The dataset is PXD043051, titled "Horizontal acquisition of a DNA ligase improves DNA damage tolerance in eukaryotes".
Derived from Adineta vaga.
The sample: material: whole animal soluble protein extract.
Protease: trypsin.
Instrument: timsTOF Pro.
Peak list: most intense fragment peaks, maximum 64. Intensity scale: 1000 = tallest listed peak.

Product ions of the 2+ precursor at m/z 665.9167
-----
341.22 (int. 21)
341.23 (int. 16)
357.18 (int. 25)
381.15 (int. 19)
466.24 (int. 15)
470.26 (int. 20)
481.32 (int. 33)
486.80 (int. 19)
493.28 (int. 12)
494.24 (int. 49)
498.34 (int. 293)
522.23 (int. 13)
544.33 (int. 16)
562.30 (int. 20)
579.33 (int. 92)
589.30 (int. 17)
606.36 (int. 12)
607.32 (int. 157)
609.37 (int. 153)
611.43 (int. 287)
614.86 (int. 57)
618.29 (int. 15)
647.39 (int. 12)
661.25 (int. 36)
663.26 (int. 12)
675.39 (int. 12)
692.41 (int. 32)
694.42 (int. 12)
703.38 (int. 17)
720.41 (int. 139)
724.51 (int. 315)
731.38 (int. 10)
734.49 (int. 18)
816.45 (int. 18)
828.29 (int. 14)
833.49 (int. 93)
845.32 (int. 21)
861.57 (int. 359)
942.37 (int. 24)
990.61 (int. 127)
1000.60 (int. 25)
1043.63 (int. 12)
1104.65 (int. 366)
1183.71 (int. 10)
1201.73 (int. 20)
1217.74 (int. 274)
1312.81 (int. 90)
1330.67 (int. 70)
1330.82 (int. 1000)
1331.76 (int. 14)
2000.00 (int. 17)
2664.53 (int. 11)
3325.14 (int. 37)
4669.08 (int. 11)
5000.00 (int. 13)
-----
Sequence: LLNEHLIPLLR
Assignment confidence: 50%
Lower-ranked matches: ILNEHLIPLLR (prob. 50%)
I/L variants: identical fragment masses.
Neutral mass: 1329.819 Da
Peak assignments for the leading candidate:
* 1330.82 = p
* 1104.65 = y9
* 861.57 = y7
* 724.51 = y6
* 498.34 = y4
* 611.43 = y5
* 1217.74 = y10
* 607.32 = b5
* 609.37 = y10++
* 720.41 = b6
* 990.61 = y8
* 833.49 = b7
* 579.33 = a5
* 494.24 = int LNEH
* 481.32 = y4-NH3
* 692.41 = a6
* 357.18 = int LNE
* 341.22 = b3
* 470.26 = b4
* 486.80 = y8-H2O++
* 381.15 = int NEH
* 703.38 = b6-NH3
* 1043.63 = b9